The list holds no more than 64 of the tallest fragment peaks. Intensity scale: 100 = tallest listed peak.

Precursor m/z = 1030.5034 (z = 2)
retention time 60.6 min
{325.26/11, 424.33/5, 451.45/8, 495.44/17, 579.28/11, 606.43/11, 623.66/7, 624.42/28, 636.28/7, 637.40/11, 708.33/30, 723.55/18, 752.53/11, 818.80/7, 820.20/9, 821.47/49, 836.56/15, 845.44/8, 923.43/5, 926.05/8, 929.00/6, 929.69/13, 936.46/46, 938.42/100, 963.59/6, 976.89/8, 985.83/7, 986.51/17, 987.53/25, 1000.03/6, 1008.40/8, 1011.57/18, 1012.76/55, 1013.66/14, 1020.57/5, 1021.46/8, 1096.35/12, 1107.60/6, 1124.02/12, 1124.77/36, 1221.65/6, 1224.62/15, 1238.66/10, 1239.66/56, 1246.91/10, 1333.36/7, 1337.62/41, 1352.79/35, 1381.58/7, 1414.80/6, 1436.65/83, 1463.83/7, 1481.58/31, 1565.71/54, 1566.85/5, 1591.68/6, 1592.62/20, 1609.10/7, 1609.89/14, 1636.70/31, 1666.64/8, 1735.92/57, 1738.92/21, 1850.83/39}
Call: SFSLTSVELQM(ox)LTNSC(cam)VK (highly likely, 90%)
Modifications: oxidation on M11 and carbamidomethylation on C16
Molecular formula: C87H146N22O31S2
Calculated mass: 2058.9966 Da
Share of listed intensity explained: 17%
Backbone bonds with an ion: 4 of 17
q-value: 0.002
Organism: Mus musculus
Order not shown by the fragments: S1-S3, L4-L9, Q10-M11, T13-K18
Fragment annotation: y6 (708.33) | y7 (821.47) | precursor-H2O++ (1021.46) | y9 (1096.35) | b11-H2O (1221.65) | b11 (1239.66) | b12 (1352.79) | y15 (1738.92)

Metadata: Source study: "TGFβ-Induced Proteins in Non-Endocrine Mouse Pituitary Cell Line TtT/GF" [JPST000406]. Material from Mus musculus was analysed. Sample conditions: strain: TtT/GF; material: cultured cells; silac mix: vehicle (light) and TGFβ (heavy); fraction: fraction 3. Proteins were proteolysed with trypsin. Spectrometer: LTQ Orbitrap. Fragment masses are of low resolution, good to about 0.5 m/z.